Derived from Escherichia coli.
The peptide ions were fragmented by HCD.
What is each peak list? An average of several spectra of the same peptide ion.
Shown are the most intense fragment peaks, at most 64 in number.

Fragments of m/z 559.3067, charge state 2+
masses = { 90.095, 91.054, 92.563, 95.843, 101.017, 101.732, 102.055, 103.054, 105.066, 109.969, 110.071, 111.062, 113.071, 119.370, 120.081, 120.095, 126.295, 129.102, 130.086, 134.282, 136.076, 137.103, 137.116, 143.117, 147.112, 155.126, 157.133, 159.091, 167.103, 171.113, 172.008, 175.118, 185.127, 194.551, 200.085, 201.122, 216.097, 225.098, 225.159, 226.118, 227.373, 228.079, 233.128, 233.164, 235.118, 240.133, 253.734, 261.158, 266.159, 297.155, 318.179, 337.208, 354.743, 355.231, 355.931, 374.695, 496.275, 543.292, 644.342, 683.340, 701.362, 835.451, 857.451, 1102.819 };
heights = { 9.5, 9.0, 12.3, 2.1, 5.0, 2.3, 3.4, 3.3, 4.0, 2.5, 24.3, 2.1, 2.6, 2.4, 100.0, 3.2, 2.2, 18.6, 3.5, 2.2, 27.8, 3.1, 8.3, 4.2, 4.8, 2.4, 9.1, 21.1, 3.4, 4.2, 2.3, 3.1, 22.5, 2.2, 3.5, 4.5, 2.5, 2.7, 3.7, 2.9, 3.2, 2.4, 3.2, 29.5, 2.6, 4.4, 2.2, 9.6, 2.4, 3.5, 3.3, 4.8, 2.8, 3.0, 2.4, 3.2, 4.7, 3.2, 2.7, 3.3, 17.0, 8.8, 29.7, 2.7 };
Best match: LFGVGTGMGLR(+10), near certain, 99%
Modifications: a heavy SILAC label on R11
Elemental formula: C43[13C]6H82N10[15N]4O13S
Explained intensity: 46%
Protein: Histidine-binding periplasmic protein (hisJ, P0AEU0)
Protein positions: 212-222
Protein's organism: Escherichia coli
Fragment matches: 185.127 -> y1; 355.231 -> y3; 543.292 -> y5; 644.342 -> y6; 701.362 -> y7; 857.451 -> y9; 261.158 -> b2; 318.179 -> b3; 233.164 -> a2; 143.117 -> internal GL-CO; 171.113 -> internal GL; 216.097 -> internal GTG; 120.081 -> imm. F